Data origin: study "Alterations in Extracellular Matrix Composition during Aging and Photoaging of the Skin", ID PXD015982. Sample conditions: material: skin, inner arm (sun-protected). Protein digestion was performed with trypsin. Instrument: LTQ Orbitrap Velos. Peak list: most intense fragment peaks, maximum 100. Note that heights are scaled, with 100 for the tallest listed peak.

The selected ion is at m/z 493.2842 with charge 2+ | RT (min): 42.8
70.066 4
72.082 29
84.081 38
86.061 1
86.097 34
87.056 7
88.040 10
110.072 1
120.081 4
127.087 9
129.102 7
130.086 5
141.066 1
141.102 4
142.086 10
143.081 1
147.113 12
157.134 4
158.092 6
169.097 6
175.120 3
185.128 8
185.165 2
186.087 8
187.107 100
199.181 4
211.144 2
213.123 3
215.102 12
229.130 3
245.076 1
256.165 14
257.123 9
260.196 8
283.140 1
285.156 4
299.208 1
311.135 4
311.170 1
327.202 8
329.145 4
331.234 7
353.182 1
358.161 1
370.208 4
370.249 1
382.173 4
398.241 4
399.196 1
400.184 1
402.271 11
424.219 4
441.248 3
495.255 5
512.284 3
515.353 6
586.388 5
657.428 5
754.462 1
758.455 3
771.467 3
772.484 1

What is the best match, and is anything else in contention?
1) DVNAAIAAIK: 0.90

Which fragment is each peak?
- 72.082: immonium V
- 84.081: immonium K-NH3
- 86.097: immonium L/I
- 87.056: immonium N
- 88.040: a1
- 129.102: y1-H2O
- 130.086: y1-NH3
- 143.081: int. AA
- 147.113: y1
- 157.134: int. AI-CO
- 158.092: int. NA-CO
- 185.128: int. AI
- 186.087: int. NA
- 187.107: a2
- 215.102: b2
- 256.165: int. AAI
- 257.123: int. NAA
- 260.196: y2
- 285.156: int. VNA
- 311.135: b3-H2O
- 327.202: int. AAIA
- 329.145: b3
- 331.234: y3
- 370.208: int. NAAI
- 382.173: b4-H2O
- 400.184: b4
- 402.271: y4
- 515.353: y5
- 586.388: y6
- 657.428: y7
- 771.467: y8

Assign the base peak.
What appears at m/z 187.107 is a2, namely the first 2 residues (DV), charge 1+, minus CO.

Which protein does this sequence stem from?
Tubulin alpha-4A chain (TUBA4A, P68366), residues 327 to 336.

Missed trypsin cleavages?
Missed cleavages: none.

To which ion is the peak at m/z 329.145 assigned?
m/z 329.145 = b3; the first 3 residues (DVN), charge 1+.